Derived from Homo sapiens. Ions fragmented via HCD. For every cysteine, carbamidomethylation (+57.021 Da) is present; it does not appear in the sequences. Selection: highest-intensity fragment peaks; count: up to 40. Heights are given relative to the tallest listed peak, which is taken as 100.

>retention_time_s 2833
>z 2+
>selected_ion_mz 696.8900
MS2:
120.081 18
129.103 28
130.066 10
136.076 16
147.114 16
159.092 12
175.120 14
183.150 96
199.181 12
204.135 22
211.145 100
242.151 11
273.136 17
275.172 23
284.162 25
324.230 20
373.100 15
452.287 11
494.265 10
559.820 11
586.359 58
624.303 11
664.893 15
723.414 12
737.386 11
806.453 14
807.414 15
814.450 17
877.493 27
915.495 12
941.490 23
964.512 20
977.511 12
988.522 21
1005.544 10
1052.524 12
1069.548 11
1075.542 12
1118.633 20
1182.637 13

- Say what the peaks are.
  y1 +K (147.11), y2 +G (204.14), y3 +A (275.17), y6 +PTL (586.36), y7 +H (723.41), y9 +AM(ox) (941.49), y10 +Q (1069.55), y11 +I (1182.64), b2 +PL (211.15), b3 +I (324.23), b4 +Q (452.29), b7 +AM(ox)H (807.41), y1-H2O (129.10), y8-CH4SO (806.45), y9-CH4SO (877.49), y10-CH4SO (1005.54), y10-NH3 (1052.52), y11-CH4SO (1118.63), b9-H2O^2+ (494.27), a2 (183.15), precursor-CH4SO^2+ (664.89), internal IQ (242.15)

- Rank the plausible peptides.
  PLIQAM(ox)HPTLAGK
Estimated confidence: 0.99